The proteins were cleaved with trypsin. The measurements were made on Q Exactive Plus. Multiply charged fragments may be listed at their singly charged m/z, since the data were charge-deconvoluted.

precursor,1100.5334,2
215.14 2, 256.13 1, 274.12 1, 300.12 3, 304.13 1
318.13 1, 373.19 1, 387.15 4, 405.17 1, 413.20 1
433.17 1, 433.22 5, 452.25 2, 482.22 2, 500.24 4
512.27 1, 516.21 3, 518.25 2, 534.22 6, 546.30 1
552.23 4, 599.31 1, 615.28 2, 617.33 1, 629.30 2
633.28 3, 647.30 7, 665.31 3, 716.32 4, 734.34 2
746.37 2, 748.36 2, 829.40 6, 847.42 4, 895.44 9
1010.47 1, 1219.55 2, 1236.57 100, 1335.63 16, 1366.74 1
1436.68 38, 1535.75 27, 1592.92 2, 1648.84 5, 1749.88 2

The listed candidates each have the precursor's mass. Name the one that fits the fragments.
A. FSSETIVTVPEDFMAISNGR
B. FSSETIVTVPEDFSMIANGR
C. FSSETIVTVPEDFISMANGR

Option A. Number of matched b and y ions: 12 for A, 10 for B and 10 for C.

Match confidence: high, 99%
Ion assignments: 433.22 [y4+], 546.30 [y5+ +I], 895.44 [y8+ +FMA], 1010.47 [y9+ +D], 1236.57 [y11+ +PE], 1335.63 [y12+ +V], 1436.68 [y13+ +T], 1535.75 [y14+ +V], 1648.84 [y15+ +I], 1749.88 [y16+ +T], 552.23 [b5+], 665.31 [b6+ +I], 1219.55 [y11-NH3+], 304.13 [b3-H2O+], 433.17 [b4-H2O+], 534.22 [b5-H2O+], 647.30 [b6-H2O+], 746.37 [b7-H2O+], 847.42 [b8-H2O+], 215.14 [internal TI], 300.12 [internal SET-H2O], 318.13 [internal SET]